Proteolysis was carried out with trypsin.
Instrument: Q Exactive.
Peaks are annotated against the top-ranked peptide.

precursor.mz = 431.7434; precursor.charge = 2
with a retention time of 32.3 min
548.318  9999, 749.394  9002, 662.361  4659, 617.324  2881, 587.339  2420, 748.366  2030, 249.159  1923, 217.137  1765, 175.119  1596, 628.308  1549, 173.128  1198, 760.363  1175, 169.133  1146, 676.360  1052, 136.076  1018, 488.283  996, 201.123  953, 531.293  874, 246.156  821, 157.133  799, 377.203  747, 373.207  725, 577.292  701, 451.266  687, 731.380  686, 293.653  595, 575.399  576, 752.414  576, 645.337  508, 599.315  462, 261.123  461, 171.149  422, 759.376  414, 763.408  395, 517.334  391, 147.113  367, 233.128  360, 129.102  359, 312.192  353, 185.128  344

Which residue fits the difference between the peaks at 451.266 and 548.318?
The gap is 97.052, which matches proline (P), residue mass 97.053.

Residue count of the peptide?
It contains 7 residues.

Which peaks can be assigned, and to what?
y1 +R (175.12); y3 +YL (451.27); y4 +P (548.32); y5 +N (662.36); y6 +S (749.39); b2 +IS (201.12); y4-NH3 (531.29); y5-NH3 (645.34); y6-H2O (731.38); a2 (173.13); PY-CO internal (233.13); PY internal (261.12); imm Y (136.08)

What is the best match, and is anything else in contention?
ISNPYLR
Estimated confidence: secure, 99%

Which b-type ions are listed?
b2.

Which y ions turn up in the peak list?
y1, y3, y4, y5 and y6.